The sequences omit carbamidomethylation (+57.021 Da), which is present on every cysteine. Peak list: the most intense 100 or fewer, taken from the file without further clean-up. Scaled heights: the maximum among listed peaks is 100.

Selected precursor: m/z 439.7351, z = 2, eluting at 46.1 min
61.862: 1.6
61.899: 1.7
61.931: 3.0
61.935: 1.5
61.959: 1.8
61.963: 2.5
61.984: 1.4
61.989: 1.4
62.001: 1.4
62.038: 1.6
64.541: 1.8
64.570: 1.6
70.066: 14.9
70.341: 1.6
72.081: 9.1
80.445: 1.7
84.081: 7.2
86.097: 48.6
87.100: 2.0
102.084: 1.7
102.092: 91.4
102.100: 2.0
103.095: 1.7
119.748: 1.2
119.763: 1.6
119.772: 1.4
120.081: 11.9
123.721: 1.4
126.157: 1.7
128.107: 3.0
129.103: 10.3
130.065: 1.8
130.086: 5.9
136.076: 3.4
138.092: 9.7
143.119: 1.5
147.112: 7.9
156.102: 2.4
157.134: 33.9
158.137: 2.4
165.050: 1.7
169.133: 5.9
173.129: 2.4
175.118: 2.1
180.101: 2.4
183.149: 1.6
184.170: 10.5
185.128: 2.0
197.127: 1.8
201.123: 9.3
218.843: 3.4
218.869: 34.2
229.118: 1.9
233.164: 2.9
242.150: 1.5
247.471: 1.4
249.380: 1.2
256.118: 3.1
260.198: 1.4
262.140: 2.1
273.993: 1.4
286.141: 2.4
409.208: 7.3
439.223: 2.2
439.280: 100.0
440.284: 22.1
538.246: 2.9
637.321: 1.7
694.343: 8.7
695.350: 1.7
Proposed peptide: ALGVEFDK
Probability: 0.99
Modifications: none; Formula: C40H63N9O13; Calculated mass: 877.4545 Da; Protein match: Glutathione S transferase D10, isoform A (GstD10, Q9VGA1); Position in protein: 21-28; Observed mass: 877.456 Da
Assignments: imm. L/I = 86.097, a2 = 157.134, imm. F = 120.081, y1-H2O = 129.103, imm. V = 72.081, y6 = 694.343, y1 = 147.112, y3 = 409.208, imm. K-NH3 = 84.081, y1-NH3 = 130.086, y4 = 538.246, internal GVE = 286.141, a2 13C = 158.137, y2 = 262.140, b2 = 185.128, imm. L/I 13C = 87.100, y5 = 637.321, y6 13C = 695.350, b3 = 242.150

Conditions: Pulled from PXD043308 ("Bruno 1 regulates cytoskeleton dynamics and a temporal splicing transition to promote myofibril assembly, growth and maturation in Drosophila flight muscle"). The sample was taken from Drosophila melanogaster. Recorded for this sample: material: flight muscle. Proteolytic enzyme: trypsin. Tandem mass spectra were obtained on Q Exactive HF by means of HCD fragmentation.